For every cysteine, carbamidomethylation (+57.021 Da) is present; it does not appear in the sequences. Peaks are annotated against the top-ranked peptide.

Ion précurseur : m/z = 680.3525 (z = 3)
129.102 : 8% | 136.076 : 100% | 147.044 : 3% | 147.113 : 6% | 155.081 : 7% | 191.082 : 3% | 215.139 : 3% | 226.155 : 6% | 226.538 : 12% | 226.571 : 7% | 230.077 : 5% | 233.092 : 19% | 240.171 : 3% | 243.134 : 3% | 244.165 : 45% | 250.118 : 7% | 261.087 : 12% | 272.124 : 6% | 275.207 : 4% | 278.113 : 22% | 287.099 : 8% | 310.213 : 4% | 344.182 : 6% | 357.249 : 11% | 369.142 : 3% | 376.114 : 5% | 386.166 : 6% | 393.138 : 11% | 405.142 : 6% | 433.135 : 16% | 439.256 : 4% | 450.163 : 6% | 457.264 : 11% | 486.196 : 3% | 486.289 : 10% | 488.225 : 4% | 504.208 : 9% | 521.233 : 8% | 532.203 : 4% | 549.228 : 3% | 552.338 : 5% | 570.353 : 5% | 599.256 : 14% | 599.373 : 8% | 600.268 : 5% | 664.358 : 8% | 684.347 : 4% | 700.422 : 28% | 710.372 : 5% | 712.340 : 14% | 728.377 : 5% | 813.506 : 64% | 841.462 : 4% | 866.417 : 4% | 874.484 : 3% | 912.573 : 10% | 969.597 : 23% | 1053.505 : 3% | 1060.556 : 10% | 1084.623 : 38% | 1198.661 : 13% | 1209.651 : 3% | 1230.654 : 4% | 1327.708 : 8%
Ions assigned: 599.256 -> b5; 712.340 -> b6; 1060.556 -> y9; 486.289 -> y4-NH3; 1327.708 -> y12; 129.102 -> y1-H2O; 664.358 -> y12²⁺; 147.113 -> y1; 866.417 -> b8; 275.207 -> y2; 1230.654 -> y11; 684.347 -> a6; 874.484 -> y7
First choice: HFDAQIPGIGELEELDKK
Conf.: 90%
Mods: none
Mass error: -0.7 ppm
Share of listed intensity explained: 13%
Backbone bonds with an ion: 8 of 17
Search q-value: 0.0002
Protein: Methionine--tRNA ligase (metG, H9UC66)
Position in protein: 369-386
Organism: Fervidobacterium pennivorans
Order taken from the database: H1-Q5, G10-E11, L12-D16

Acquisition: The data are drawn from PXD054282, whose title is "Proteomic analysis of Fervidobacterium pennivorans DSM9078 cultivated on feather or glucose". The sample analysed here came from Fervidobacterium pennivorans DSM 9078. Conditions of this sample: strain: DSM 9078; genome: CP003260. Proteins were proteolysed with trypsin. Spectra from Orbitrap Exploris 480.